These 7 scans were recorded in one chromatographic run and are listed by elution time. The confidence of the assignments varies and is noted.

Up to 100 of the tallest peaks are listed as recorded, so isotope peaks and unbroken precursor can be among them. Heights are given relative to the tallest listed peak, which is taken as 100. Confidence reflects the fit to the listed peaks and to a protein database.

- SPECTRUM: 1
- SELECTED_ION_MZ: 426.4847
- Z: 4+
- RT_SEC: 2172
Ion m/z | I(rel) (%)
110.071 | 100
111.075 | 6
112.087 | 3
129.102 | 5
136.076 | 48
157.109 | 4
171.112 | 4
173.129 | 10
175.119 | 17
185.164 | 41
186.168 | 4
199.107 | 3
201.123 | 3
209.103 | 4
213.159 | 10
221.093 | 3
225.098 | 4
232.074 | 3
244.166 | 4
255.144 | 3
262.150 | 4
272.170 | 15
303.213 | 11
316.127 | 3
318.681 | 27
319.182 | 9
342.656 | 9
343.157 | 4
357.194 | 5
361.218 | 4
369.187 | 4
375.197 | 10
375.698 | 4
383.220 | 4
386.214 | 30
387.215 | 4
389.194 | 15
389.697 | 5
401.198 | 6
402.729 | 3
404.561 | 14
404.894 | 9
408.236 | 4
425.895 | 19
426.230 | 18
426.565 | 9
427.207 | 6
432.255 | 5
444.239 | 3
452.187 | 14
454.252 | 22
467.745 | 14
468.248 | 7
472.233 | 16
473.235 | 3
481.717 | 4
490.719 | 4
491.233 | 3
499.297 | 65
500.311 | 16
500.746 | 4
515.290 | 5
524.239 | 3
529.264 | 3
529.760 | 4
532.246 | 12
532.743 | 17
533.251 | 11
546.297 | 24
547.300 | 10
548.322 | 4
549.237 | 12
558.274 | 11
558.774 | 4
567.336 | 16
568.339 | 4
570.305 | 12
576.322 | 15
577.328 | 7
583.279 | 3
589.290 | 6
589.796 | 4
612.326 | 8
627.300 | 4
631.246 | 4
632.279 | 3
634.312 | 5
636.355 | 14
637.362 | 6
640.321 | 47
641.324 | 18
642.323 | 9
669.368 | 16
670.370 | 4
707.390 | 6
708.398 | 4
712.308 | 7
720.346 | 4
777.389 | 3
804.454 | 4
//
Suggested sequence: RINGEVVPGHQPDKR at M+1 - moderate
Fragment ions:
- 110.071: imm(H)
- 426.230: parent 4+
- 175.119: y1
- 669.368: b6
- 467.745: y8 2+
- 570.305: b5
- 303.213: y2
- 468.248: y8 2+ isotope
- 111.075: imm(H) isotope
- 515.290: y4
- 670.370: b6 isotope
- 157.109: y1-H2O
- 112.087: imm(R-NH3)

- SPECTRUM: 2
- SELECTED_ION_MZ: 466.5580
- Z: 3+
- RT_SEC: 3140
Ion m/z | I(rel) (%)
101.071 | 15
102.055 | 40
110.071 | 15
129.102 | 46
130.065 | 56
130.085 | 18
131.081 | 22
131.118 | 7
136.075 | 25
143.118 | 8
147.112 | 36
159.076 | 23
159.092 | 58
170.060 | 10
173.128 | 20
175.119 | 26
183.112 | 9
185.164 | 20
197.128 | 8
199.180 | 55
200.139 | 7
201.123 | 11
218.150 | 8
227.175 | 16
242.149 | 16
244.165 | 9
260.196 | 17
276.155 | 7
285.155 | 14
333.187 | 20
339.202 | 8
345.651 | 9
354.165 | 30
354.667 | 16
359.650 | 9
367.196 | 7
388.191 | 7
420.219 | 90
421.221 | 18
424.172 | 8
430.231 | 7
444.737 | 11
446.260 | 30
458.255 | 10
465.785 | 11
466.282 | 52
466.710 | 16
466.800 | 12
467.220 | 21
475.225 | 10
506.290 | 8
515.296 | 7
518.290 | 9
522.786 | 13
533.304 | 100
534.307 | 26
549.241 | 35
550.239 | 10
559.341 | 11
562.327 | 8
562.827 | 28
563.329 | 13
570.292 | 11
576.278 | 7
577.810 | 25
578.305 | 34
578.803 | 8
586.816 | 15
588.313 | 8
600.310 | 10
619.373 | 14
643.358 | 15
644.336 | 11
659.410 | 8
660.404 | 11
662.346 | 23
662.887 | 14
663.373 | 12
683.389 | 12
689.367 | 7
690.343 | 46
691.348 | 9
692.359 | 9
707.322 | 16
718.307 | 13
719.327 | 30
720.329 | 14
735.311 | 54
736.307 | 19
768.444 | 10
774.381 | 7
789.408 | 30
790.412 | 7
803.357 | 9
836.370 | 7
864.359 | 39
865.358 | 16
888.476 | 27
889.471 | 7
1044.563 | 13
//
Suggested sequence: YRDNWELSSAR at M+1 - very high
Fragment ions:
- 533.304: y5
- 420.219: y4
- 159.092: imm(W)
- 102.055: imm(E)
- 864.359: b6
- 549.241: b4
- 534.307: y5 isotope
- 175.119: y1
- 136.075: imm(Y)
- 662.346: y6
- 333.187: y3
- 421.221: y4 isotope
- 865.358: b6 isotope
- 644.336: y6-H2O
- 550.239: b4 isotope
- 359.650: b5-NH3 2+
- 424.172: b6-NH3 2+
- 515.296: y5-H2O
- 836.370: a6

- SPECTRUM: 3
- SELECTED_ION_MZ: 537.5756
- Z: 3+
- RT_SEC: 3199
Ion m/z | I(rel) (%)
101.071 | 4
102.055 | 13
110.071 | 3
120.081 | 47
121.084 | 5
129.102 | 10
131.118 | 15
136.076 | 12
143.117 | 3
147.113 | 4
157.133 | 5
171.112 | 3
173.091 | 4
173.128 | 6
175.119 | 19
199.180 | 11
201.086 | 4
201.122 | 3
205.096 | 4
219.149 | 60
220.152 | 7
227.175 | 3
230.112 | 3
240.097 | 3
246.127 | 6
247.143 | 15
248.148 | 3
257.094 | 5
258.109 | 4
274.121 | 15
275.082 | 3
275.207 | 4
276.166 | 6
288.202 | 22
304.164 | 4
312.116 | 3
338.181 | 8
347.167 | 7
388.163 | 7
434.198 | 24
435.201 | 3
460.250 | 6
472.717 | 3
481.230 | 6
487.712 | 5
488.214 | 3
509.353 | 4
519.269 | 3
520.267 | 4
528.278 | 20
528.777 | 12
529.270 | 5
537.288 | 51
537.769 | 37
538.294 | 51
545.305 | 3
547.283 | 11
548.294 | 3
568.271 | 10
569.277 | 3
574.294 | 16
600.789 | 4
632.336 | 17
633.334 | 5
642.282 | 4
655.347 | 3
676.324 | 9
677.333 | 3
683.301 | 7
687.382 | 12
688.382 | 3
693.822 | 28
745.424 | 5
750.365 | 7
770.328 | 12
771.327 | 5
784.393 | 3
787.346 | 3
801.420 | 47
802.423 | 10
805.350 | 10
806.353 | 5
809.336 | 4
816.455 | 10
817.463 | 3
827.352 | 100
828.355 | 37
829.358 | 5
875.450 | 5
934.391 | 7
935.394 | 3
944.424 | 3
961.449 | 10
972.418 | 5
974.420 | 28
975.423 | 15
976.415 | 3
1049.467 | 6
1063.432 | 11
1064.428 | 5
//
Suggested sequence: DGERPSYEELSGDR at M+1 - high
Fragment ions:
- 434.198: y4
- 175.119: y1
- 102.055: imm(E)
- 136.076: imm(Y)
- 547.283: y5
- 1063.432: b9
- 805.350: b7
- 676.324: y6
- 347.167: y3
- 934.391: b8
- 1064.428: b9 isotope
- 529.270: y5-H2O
- 806.353: b7 isotope
- 642.282: b6
- 435.201: y4 isotope
- 677.333: y6 isotope
- 935.394: b8 isotope

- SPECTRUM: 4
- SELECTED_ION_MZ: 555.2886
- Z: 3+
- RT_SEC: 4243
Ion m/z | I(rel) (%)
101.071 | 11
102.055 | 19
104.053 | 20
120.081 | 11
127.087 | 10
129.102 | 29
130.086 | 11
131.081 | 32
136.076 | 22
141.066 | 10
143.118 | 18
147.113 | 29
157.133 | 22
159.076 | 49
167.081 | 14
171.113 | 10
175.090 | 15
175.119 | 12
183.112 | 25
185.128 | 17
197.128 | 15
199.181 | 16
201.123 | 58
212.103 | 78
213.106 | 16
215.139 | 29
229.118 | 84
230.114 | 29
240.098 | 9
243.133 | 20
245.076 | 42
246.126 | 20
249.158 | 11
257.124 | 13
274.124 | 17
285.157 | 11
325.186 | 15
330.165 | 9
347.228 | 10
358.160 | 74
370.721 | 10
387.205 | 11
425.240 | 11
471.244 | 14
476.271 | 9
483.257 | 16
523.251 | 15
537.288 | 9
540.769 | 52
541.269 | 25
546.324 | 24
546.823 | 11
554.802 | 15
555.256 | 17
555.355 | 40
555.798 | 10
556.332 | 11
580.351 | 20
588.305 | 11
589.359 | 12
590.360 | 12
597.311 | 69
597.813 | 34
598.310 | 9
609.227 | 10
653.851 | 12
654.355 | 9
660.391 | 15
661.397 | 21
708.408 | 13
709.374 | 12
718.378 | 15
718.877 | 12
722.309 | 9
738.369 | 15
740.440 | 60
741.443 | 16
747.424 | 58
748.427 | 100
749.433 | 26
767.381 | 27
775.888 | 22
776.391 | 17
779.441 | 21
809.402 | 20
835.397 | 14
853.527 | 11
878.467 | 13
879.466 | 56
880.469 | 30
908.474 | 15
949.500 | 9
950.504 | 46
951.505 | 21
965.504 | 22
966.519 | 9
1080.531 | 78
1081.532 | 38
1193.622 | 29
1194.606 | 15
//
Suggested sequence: LDEILN[Deamidated]GEAQGFTKK - very high
Fragment ions:
- 229.118: b2
- 1080.531: y10
- 358.160: b3
- 597.311: y11 2+
- 201.123: a2
- 540.769: y10 2+
- 1081.532: y10 isotope
- 597.813: y11 2+ isotope
- 1193.622: y11
- 147.113: y1
- 129.102: y1-H2O
- 767.381: y14-NH3 2+
- 541.269: y10 2+ isotope
- 965.504: y9
- 775.888: y14 2+
- 779.441: y7
- 580.351: y5
- 102.055: imm(E)
- 776.391: y14 2+ isotope
- 483.257: y9 2+
- 738.369: b7-H2O
- 908.474: y8
- 718.378: y13 2+
- 471.244: b4
- 257.124: internal AQG
- 708.408: y6
- 709.374: y13-H2O 2+
- 718.877: y13 2+ isotope
- 653.851: y12 2+
- 588.305: y11-H2O 2+
- 120.081: imm(F)
- 130.086: y1-NH3
- 101.071: imm(Q)
- 598.310: y11 2+ 2nd isotope
- 654.355: y12 2+ isotope
- 330.165: a3

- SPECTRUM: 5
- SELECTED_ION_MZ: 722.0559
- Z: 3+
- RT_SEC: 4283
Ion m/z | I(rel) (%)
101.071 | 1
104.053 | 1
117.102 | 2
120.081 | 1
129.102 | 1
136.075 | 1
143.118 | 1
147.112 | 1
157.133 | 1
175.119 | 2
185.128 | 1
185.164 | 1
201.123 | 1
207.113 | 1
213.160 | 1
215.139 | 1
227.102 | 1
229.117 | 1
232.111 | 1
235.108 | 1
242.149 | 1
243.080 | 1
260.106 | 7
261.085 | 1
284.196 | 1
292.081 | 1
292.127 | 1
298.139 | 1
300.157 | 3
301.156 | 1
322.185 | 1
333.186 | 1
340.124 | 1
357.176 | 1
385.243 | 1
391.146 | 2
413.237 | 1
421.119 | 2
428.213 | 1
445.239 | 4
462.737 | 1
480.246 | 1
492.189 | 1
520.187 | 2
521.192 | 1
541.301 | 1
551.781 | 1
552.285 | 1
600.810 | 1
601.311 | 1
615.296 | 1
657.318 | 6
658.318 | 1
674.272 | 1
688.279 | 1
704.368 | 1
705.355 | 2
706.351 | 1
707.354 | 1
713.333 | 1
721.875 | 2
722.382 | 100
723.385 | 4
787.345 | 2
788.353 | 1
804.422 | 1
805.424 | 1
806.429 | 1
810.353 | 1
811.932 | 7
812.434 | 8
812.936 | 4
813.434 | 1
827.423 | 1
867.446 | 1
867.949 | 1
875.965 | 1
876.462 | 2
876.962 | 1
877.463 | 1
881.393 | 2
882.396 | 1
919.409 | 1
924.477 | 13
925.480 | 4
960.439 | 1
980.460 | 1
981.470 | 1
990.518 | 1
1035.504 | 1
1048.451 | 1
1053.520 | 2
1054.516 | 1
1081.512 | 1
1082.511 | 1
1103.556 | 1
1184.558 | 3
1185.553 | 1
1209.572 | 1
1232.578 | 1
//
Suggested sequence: IADLQPTGARPPQGTVIDASR at M+1 - low; or DIAQLKGTLQRLNNYFGGR - very low
Fragment ions for the leading candidate:
- 812.434: y16 2+ isotope
- 811.932: y16 2+
- 812.936: y16 2+ 2nd isotope
- 300.157: b3
- 175.119: y1
- 876.462: y17 2+ isotope
- 813.434: y16 2+ 3rd isotope
- 877.463: y17 2+ 3rd isotope
- 875.965: y17 2+
- 601.311: b12-NH3 2+ isotope
- 552.285: b11-NH3 2+
- 385.243: a4
- 185.128: b2
- 413.237: b4
- 600.810: b12-NH3 2+
- 541.301: b5
- 157.133: a2
- 876.962: y17 2+ 2nd isotope
- 704.368: y14-NH3 2+
- 333.186: y3
- 867.446: b9
- 101.071: imm(Q)

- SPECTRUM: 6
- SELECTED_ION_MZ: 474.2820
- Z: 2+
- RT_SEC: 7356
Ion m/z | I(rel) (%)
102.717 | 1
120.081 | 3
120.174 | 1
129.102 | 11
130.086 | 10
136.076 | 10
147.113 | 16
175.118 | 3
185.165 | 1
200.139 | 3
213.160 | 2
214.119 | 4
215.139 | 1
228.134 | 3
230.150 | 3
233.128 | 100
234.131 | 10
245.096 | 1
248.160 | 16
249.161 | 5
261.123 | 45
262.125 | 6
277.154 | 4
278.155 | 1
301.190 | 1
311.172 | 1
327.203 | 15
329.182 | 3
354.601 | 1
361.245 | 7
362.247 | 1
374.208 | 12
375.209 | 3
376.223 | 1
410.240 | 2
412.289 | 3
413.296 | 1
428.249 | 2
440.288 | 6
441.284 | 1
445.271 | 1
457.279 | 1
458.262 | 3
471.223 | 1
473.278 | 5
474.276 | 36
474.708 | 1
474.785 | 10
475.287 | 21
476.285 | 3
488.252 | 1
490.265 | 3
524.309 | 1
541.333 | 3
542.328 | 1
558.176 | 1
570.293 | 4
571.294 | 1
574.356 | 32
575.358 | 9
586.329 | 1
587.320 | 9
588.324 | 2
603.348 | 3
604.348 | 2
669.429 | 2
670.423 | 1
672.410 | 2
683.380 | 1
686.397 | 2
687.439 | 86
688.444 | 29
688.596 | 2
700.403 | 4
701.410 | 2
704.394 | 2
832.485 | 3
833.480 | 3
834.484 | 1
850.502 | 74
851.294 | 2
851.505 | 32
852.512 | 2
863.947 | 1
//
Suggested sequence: PYLVNLTK - very high
Fragment ions:
- 233.128: a2
- 687.439: y6
- 850.502: y7
- 261.123: b2
- 574.356: y5
- 851.505: y7 isotope
- 688.444: y6 isotope
- 248.160: y2
- 147.113: y1
- 327.203: internal LVN
- 374.208: b3
- 129.102: y1-H2O
- 136.076: imm(Y)
- 234.131: a2 isotope
- 130.086: y1-NH3
- 587.320: b5
- 575.358: y5 isotope
- 361.245: y3
- 262.125: b2 isotope
- 440.288: internal LVNL
- 249.161: internal YL-CO
- 700.403: b6
- 214.119: internal VN
- 277.154: internal YL
- 570.293: b5-NH3
- 458.262: y4-NH3
- 230.150: y2-H2O
- 228.134: internal NL
- 832.485: y7-H2O
- 329.182: internal NLT
- 490.265: internal YLVN
- 375.209: b3 isotope
- 200.139: internal NL-CO
- 669.429: y6-H2O
- 852.512: y7 2nd isotope
- 428.249: internal VNLT
- 701.410: b6 isotope
- 672.410: a6
- 588.324: b5 isotope
- 213.160: internal LV
- 362.247: y3 isotope
- 376.223: internal YLV
- 683.380: b6-NH3
- 571.294: b5-NH3 isotope
- 185.165: internal LV-CO
- 311.172: internal NLT-H2O
- 215.139: internal LT
- 457.279: y4-H2O
- 278.155: internal YL isotope

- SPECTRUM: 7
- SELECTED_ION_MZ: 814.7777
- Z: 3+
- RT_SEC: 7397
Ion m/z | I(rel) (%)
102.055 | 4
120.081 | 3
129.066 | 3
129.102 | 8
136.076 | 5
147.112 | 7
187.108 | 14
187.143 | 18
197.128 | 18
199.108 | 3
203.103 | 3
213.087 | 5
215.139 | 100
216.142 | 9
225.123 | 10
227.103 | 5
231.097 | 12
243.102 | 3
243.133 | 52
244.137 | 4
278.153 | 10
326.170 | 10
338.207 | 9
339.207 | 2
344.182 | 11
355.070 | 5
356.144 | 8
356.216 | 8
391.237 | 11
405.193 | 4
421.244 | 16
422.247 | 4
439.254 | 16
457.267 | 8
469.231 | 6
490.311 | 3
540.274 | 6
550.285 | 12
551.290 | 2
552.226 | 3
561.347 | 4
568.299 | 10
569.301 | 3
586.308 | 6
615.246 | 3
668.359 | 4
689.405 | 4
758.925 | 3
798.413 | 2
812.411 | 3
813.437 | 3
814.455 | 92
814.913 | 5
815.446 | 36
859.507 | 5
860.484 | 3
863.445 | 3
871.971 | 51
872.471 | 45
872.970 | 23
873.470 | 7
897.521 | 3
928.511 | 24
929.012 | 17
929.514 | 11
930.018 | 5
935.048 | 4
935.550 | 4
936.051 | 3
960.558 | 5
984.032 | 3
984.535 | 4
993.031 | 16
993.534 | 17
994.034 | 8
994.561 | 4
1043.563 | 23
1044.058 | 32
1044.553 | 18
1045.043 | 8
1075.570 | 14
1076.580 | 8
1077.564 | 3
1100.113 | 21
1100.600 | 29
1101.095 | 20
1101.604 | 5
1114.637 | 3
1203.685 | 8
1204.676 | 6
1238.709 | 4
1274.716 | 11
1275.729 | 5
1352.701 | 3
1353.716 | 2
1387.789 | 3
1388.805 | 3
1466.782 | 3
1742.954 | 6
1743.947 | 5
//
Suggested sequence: EILTELPEELAKDTGIQAVLMK at M+1 - very high
Fragment ions:
- 215.139: a2
- 243.133: b2
- 871.971: y16 2+
- 872.471: y16 2+ isotope
- 1044.058: y19 2+ isotope
- 928.511: y17 2+
- 1043.563: y19 2+
- 872.970: y16 2+ 2nd isotope
- 1100.113: y20 2+
- 1044.553: y19 2+ 2nd isotope
- 929.012: y17 2+ isotope
- 993.534: y18 2+ isotope
- 993.031: y18 2+
- 439.254: b4-H2O
- 1075.570: y10
- 231.097: internal TE
- 344.182: internal LTE
- 929.514: y17 2+ 2nd isotope
- 1274.716: y12
- 391.237: y3
- 278.153: y2
- 568.299: b5-H2O
- 326.170: internal LTE-H2O
- 225.123: b2-H2O
- 216.142: a2 isotope
- 338.207: b3-H2O
- 1203.685: y11
- 1076.580: y10 isotope
- 356.216: b3
- 994.034: y18 2+ 2nd isotope
- 129.102: y1-H2O
- 356.144: internal PEE
- 457.267: b4
- 147.112: y1
- 873.470: y16 2+ 3rd isotope
- 469.231: internal ELPE
- 1742.954: y16
- 586.308: b5
- 213.087: internal TE-H2O
- 960.558: y9
- 859.507: y8
- 1275.729: y12 isotope
- 227.103: internal PE
- 930.018: y17 2+ 3rd isotope
- 1743.947: y16 isotope
- 244.137: b2 isotope
- 668.359: internal PEELAK
- 689.405: y6
- 984.535: y18-NH3 2+
- 102.055: a1
- 561.347: y5
- 1387.789: y13
- 863.445: y16-NH3 2+
- 199.108: internal PE-CO
- 569.301: b5-H2O isotope
- 984.032: y18-H2O 2+
- 203.103: internal TE-CO
- 490.311: y4
- 758.925: y14 2+
- 339.207: b3-H2O isotope

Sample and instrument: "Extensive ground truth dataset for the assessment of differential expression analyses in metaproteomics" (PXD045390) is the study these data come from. enzyme=trypsin. Fragmentation by HCD; spectra measured on Orbitrap Exploris 480.